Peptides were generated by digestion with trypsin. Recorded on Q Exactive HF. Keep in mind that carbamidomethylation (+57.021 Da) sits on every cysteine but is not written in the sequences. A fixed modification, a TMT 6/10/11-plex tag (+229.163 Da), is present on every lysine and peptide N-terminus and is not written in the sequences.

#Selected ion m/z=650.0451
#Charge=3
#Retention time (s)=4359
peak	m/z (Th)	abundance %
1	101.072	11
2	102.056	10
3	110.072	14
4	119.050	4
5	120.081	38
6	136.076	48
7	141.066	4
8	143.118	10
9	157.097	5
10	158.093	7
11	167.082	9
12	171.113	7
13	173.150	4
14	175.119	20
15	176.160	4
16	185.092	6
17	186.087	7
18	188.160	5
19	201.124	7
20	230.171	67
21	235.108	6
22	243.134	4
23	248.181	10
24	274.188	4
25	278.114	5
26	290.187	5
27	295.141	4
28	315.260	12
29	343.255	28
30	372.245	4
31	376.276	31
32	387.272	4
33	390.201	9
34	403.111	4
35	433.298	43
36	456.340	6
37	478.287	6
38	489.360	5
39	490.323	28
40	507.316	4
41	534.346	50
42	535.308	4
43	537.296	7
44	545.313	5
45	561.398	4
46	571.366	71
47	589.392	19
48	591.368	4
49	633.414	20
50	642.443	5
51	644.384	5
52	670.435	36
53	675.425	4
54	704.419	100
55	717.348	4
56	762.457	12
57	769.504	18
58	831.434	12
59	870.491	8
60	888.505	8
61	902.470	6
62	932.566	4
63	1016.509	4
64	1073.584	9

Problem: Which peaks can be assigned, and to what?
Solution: y1+ +K at 376.276, y2+ +G at 433.298, y3+ +T at 534.346, y4+ +V at 633.414, y5+ +E at 762.457, y7+ +GL at 932.566, b1+ +L at 343.255, b2+ +F at 490.323, b3+ +V at 589.392, b4+ +D at 704.419, b6+ +PS at 888.505, b8+ +QG at 1073.584, b6-H2O+ at 870.491, a1+ at 315.260, a3+ at 561.398, GL-CO internal at 143.118, PS-CO internal at 157.097, QG-CO internal at 158.093, PS-H2O internal at 167.082, GL internal at 171.113, PS internal at 185.092, QG internal at 186.087, VT internal at 201.124, LE internal at 243.134, imm Q at 101.072, imm E at 102.056, imm F at 120.081, tag ion at 230.171

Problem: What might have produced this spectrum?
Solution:
  LFVDPSQGLEVTGK (prob. 0.99)

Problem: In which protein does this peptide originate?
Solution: Inter alpha-trypsin inhibitor, heavy chain 4 (Itih4, A6X935), residues 773 to 786.

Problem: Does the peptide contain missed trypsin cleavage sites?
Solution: Zero.